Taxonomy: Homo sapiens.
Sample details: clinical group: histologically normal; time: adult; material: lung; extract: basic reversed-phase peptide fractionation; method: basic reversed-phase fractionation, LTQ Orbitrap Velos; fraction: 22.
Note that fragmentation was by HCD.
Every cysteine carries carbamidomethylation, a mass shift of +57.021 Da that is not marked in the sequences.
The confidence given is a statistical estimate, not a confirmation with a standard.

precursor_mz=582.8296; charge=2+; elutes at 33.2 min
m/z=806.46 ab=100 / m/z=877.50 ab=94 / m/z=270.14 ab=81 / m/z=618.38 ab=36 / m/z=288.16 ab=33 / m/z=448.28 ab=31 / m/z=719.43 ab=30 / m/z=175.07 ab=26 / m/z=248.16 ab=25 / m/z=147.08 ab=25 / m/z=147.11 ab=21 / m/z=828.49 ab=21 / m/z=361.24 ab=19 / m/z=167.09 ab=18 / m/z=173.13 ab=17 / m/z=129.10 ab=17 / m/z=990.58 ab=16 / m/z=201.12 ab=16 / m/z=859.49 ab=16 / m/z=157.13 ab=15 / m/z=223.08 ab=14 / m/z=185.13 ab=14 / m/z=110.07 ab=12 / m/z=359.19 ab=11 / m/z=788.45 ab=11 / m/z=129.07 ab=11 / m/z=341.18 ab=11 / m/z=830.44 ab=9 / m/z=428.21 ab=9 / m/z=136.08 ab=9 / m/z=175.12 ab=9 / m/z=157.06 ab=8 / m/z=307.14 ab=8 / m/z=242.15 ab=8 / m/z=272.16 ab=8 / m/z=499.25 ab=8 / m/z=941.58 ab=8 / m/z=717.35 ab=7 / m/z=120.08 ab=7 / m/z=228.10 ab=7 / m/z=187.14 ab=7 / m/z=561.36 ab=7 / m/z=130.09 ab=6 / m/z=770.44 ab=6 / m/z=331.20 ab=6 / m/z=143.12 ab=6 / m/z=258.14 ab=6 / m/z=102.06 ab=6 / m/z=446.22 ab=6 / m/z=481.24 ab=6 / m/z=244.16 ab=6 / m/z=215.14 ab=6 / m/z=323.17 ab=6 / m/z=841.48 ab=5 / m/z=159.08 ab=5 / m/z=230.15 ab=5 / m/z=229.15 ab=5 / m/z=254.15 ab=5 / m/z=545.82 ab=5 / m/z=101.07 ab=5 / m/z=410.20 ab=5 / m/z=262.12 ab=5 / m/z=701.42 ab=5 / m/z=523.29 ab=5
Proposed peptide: SSLASTGLSLTK
Match confidence: confident
Lower-ranked matches: none in contention
Mods: none
Molecular formula: C49H89N13O19
Precursor error: +4.2 ppm
Explained intensity: 77%
Backbone bonds with an ion: 10 of 11
Protein's organism: Homo sapiens
Order taken from the database: none
Fragment annotation:
129.10: y1-H2O
130.09: y1-NH3
147.08: a2
147.11: y1
157.06: b2-H2O
157.13: int(LA-CO)
159.08: int(AS)
173.13: int(SL-CO)
175.07: b2
185.13: int(LA)
187.14: int(LT-CO)
201.12: int(SL)
215.14: int(LT)
230.15: y2-H2O
248.16: y2
254.15: int(SLA-H2O)
258.14: int(GLS)
270.14: b3-H2O
272.16: int(SLA)
288.16: b3
331.20: a4
341.18: b4-H2O
359.19: b4
361.24: y3
428.21: b5-H2O
446.22: b5
448.28: y4
561.36: y5
618.38: y6
701.42: y7-H2O
719.43: y7
788.45: y8-H2O
806.46: y8
859.49: y9-H2O
877.50: y9
990.58: y10